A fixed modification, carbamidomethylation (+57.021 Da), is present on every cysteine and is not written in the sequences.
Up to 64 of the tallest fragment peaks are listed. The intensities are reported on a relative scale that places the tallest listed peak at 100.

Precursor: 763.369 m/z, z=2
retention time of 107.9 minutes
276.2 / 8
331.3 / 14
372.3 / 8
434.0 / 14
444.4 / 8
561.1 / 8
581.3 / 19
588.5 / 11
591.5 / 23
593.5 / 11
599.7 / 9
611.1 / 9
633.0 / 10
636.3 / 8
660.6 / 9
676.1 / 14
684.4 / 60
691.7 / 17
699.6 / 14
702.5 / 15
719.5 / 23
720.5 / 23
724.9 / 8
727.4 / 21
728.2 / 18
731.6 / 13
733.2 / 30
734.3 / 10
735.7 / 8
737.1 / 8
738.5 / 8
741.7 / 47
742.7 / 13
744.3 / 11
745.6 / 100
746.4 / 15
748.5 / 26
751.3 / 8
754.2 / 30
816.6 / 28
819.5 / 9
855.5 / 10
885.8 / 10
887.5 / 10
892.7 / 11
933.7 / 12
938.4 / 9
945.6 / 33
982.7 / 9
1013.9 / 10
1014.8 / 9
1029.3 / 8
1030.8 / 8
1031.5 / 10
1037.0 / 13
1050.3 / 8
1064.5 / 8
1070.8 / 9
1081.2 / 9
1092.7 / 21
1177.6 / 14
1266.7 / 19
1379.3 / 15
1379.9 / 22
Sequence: [+43.0058]-DFQFENNGSLAIK - 85%; or something else - 15%
Modified residues: carbamylation on the N-terminus | Elemental formula: C67H100N18O23 | Theoretical neutral mass: 1524.7209 Da | Bonds covered: 10 of 12 | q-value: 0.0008 | Precursor neutral mass: 1524.723 Da | Order not fixed by the main ion series: G8-S9, I12-K13
Annotation: 331.3 (y3) | 444.4 (y4) | 581.3 (b4) | 588.5 (y6) | 611.1 (y11++) | 684.4 (y12++) | 702.5 (y7) | 754.2 (precursor-H2O++) | 816.6 (y8) | 938.4 (b7) | 945.6 (y9) | 1064.5 (b9-H2O) | 1092.7 (y10) | 1177.6 (b10-H2O) | 1266.7 (b11)

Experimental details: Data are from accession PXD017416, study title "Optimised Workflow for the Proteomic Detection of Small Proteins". The biological source of the sample is Bacillus subtilis subsp. subtilis str. 168. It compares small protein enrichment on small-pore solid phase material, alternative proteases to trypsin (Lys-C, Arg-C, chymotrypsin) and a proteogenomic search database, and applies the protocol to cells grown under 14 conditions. Experimental condition: strain: 168 trp+; material: cells; extract: Lys-C digest; method: LTQ Orbitrap Elite, CID. The proteins were cleaved with trypsin. Dissociation method: CID. Fragment masses are of low resolution, good to about 0.5 m/z.